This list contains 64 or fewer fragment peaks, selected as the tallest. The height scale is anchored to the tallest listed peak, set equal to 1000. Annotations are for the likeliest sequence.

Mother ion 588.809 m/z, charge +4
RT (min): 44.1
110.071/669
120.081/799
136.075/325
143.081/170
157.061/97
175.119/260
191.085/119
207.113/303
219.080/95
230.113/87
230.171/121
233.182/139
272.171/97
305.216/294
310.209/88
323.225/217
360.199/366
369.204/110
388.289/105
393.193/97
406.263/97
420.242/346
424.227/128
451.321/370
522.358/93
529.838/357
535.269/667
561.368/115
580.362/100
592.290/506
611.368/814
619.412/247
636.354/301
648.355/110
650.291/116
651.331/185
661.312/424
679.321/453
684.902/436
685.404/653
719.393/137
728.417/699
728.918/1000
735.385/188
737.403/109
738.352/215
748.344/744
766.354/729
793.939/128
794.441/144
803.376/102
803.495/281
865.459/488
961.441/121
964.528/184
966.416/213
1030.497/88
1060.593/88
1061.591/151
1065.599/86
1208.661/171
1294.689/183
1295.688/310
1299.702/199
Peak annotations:
| m/z | ion |
|---|---|
| 451.32 | y1 +K(tmtpro) |
| 522.36 | y2 +A |
| 619.41 | y3 +P |
| 310.21 | y3^2 |
| 803.50 | y5 +PS |
| 529.84 | y7^2 +VR |
| 611.37 | y8^2 +Y |
| 684.90 | y9^2 +F |
| 728.42 | y10^2 +S |
| 793.94 | y11^2 +M |
| 420.24 | b1 +(tmtpro)-D |
| 535.27 | b2 +D |
| 592.29 | b3 +G |
| 679.32 | b4 +S |
| 766.35 | b5 +S |
| 661.31 | b4-H2O |
| 748.34 | b5-H2O |
| 966.42 | b7-H2O |
| 651.33 | a4 |
| 191.09 | internal SM-CO |
| 219.08 | internal SM |
| 120.08 | F immonium |
| 136.08 | Y immonium |
| 305.22 | intact tag |
| 685.40 | y9^2 iso1 |
| 728.92 | y10^2 iso1 |
| 794.44 | y11^2 iso1 |
Best candidate: (tmtpro)-DDGSSMSFYVRPSPAK(tmtpro) (99%)
Formula: C91[13C]14H164N22[15N]4O32S; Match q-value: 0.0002; Taxon: Homo sapiens; Neutral mass: 2351.207 Da

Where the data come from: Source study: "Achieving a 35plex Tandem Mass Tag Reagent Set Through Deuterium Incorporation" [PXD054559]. The sample was prepared from Homo sapiens. enzyme=trypsin. Note that fragmentation was by HCD.